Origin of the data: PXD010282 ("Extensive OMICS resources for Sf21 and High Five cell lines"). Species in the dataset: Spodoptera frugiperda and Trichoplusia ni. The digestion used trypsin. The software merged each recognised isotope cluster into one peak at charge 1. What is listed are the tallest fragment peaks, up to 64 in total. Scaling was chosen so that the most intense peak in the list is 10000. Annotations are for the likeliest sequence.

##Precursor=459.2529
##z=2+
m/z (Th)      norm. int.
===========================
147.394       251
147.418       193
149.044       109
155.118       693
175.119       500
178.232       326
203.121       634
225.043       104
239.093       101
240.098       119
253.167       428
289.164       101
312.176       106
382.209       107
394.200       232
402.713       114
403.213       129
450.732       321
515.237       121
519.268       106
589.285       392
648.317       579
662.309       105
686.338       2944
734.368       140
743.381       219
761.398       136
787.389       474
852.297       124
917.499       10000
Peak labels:
175.119 y1 +R
289.164 y3 +GG
519.268 y5 +MV
648.317 y6 +E
402.713 y7 2+ +R
743.381 b7
787.389 y7-NH3
394.200 y7-NH3 2+
253.167 b2-NH3
382.209 b3-NH3
917.499 parent
Proposed peptide: IREMVGGR (confidence 0.90)
Formula: C37H68N14O11S | Mass error: -0.0 ppm | Share of listed intensity explained: 65% | Bond coverage: 5 of 7 | Order not fixed by the main ion series: M4-V5